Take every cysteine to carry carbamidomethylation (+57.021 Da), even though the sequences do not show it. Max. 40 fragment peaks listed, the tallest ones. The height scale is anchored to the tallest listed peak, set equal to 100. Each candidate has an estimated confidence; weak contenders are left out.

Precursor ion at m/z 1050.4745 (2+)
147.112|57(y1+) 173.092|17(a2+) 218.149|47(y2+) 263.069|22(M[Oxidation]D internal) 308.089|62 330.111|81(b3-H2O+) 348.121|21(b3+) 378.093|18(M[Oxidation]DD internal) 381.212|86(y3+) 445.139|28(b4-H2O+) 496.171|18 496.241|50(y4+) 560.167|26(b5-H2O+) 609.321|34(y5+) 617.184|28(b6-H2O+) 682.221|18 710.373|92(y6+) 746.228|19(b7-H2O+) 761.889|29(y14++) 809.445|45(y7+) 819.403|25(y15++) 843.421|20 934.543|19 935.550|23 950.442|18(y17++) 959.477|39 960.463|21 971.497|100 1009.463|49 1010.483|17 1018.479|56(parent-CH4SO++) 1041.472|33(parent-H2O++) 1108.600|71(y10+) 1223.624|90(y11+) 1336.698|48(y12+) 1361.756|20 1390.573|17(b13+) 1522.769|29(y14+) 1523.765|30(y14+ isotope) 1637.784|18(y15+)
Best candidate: EAM[Oxidation]DDGEIDGNKVTLDYAK
Probability: 99%
Next best: none
Precursor error: -1.0 ppm
Bond coverage: 14 of 18
From protein: Nucleolin (ncl, F1R6L6)
Location: 610-628
Order taken from the database: E1-A2, G6-E7, G10-K12

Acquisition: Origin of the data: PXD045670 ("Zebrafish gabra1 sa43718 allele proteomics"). The sample comes from Danio rerio. Experimental condition: material: whole brain homogenate. Digestion protease: trypsin. Acquisition was done on Q Exactive.